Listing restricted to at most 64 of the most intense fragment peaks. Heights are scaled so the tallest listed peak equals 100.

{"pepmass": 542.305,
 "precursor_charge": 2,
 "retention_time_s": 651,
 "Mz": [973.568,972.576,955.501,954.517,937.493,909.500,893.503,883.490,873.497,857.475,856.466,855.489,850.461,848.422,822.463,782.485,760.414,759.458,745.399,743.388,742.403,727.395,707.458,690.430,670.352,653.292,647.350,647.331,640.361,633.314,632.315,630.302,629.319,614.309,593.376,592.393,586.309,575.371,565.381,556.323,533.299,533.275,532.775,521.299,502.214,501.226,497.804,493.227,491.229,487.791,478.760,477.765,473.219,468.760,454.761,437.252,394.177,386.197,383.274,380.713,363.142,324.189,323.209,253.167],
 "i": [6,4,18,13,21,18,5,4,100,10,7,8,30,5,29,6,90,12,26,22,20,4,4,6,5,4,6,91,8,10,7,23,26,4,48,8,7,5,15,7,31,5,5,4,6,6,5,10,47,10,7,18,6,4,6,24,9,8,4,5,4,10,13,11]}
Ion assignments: 394.177 = y3 +C(cam)SK | 491.229 = y4 +P | 647.331 = y5 +R | 760.414 = y6 +I | 380.713 = y6²⁺ | 873.497 = y7 +I | 437.252 = y7²⁺ | 972.576 = y8 +V | 324.189 = b3 +(pyro)-QVI | 593.376 = b5 +IR | 690.430 = b6 +P | 850.461 = b7 +C(cam) | 937.493 = b8 +S | 473.219 = y4-H2O | 629.319 = y5-H2O | 630.302 = y5-NH3 | 742.403 = y6-H2O | 743.388 = y6-NH3 | 855.489 = y7-H2O | 856.466 = y7-NH3 | 575.371 = b5-H2O | 565.381 = a5 | 822.463 = a7 | 909.500 = a8 | 533.299 = precursor-H2O²⁺ | 383.274 = internal IIR | 501.226 = internal RPC(cam)S
Rank 1: (pyro)-QVIIRPC(cam)SK (high)
Chemical formula: C47H82N14O13S
Monoisotopic mass: 1082.5907 Da
Cleavages seen: 8 of 8
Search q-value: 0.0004
Order not fixed by the main ion series: none

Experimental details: The sample originates from Adineta vaga. Sample details: material: whole animal soluble protein extract. Cleaved with trypsin. Data acquired on timsTOF Pro.